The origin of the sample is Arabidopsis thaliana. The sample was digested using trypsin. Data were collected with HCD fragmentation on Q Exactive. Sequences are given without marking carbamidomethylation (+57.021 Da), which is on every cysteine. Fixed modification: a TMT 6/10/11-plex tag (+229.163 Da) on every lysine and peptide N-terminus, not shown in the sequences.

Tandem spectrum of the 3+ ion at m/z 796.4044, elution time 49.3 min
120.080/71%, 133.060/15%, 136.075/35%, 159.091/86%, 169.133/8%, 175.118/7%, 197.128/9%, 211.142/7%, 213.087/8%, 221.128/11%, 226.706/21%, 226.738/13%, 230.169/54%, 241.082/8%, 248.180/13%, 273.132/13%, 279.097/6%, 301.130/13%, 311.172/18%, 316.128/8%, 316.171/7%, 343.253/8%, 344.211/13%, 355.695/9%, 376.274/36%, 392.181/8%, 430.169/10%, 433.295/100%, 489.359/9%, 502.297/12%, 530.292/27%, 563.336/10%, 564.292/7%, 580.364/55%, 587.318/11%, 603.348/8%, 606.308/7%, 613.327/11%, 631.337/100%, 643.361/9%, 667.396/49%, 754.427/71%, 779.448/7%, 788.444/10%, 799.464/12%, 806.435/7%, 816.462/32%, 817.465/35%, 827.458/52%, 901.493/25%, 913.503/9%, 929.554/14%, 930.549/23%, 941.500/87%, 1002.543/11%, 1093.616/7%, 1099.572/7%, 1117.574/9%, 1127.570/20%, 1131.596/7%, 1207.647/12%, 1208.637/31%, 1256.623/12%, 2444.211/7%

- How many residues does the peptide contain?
  16 residues in total.

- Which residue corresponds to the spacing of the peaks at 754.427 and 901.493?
  The difference is 147.066, which corresponds to phenylalanine (F), residue mass 147.068.

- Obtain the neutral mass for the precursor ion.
  The expression (m/z − 1.00728) × 3 evaluates to 2386.191 Da.

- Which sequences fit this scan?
  NWTPVNWEETFSSFGK
Certainty: 99%

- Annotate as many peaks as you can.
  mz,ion
120.080,immonium F
159.091,immonium W
169.133,int. PV-CO
197.128,int. PV
230.169,whole tag
273.132,int. NW-CO
301.130,int. NW
311.172,int. PVN
316.128,int. WE
344.211,b1
376.274,y1
430.169,int. NWE
433.295,y2
502.297,a2
530.292,b2
563.336,y3-NH3
580.364,y3
603.348,a3
613.327,b3-H2O
631.337,b3
667.396,y4
754.427,y5
799.464,a5
827.458,b5
901.493,y6
913.503,a6
941.500,b6
1002.543,y7
1099.572,a7
1127.570,b7
1256.623,b8

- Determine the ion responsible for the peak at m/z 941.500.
  m/z 941.500 corresponds to b6, i.e. the first 6 residues (NWTPVN), charge 1+.